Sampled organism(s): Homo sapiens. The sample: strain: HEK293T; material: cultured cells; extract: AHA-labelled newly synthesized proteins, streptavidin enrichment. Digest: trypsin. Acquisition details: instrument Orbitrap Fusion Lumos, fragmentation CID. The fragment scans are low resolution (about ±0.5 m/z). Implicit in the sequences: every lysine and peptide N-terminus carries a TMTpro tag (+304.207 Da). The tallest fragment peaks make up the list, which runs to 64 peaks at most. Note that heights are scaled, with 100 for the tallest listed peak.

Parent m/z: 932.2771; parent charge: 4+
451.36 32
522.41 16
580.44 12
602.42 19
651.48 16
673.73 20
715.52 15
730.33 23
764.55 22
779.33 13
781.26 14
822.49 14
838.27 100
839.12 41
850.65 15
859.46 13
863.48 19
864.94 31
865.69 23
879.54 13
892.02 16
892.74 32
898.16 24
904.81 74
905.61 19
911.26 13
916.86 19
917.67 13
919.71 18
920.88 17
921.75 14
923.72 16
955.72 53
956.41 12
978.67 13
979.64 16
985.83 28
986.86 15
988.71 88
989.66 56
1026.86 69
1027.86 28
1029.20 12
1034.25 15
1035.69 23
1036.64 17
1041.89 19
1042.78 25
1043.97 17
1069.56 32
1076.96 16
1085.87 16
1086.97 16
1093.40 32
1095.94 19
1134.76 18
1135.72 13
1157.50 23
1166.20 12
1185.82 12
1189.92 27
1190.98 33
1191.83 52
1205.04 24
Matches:
1) KFEQGFITDPVVLSPSHTVGDVLEAK	99%
Calculated monoisotopic mass: 3725.0861 Da
Precursor mass error: -1.8 ppm
Intensity explained: 36%
Bond coverage: 12 of 25
Protein match: Inosine-5'-monophosphate dehydrogenase 1 (IMPDH1, P20839)
Location: 109-134
Precursor neutral mass: 3725.079 Da
Stretches of unproven order: K1-F6, I7-D9, P10-L13, P15-T18
Explained peaks:
- 451.36: y1
- 522.41: y2
- 651.48: y3
- 764.55: y4
- 863.48: y5
- 978.67: y6
- 1035.69: y7
- 822.49: y13^2+
- 1026.86: y17^2+
- 1190.98: y20^2+
- 673.73: b6^2+
- 838.27: b9^2+
- 1085.87: b14^2+
- 864.94: b18^3+
- 988.71: b22^3+
- 985.83: b12^2+ or a3
- 1134.76: y8 or y19^2+
- 1036.64: y7 M+1